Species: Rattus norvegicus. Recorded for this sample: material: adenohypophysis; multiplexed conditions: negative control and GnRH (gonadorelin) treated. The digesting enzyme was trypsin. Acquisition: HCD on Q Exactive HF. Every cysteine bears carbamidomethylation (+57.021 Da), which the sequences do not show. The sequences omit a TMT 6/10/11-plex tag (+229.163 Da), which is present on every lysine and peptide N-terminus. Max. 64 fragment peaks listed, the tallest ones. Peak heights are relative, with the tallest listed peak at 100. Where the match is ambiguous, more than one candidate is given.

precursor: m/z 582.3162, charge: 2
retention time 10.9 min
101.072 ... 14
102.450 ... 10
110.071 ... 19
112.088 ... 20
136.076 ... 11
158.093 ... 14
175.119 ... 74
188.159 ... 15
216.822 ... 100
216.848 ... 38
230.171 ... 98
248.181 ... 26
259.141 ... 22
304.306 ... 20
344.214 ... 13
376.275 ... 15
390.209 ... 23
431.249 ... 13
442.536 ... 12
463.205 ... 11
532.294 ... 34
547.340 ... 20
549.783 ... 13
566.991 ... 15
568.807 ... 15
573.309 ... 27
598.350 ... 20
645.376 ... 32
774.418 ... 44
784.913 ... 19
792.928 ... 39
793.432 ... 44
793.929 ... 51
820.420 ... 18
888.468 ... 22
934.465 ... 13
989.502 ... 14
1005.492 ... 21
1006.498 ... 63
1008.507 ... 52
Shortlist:
1. NSTIENTR (0.99)
Formula: C44[13C]4H83N14[15N]O18
Theoretical neutral mass: 1162.6145 Da
Explained intensity: 41%
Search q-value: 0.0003
Measured neutral mass: 1162.618 Da
Stretches of unproven order: none
Peak labels: 112.088 [immonium R-NH3], 158.093 [y1-NH3], 175.119 [y1], 230.171 [cleaved tag], 259.141 [y2-NH3], 344.214 [b1], 390.209 [y3], 431.249 [b2], 532.294 [b3], 573.309 [precursor-H2O²⁺], 645.376 [b4], 774.418 [b5], 820.420 [y7], 888.468 [b6], 989.502 [b7]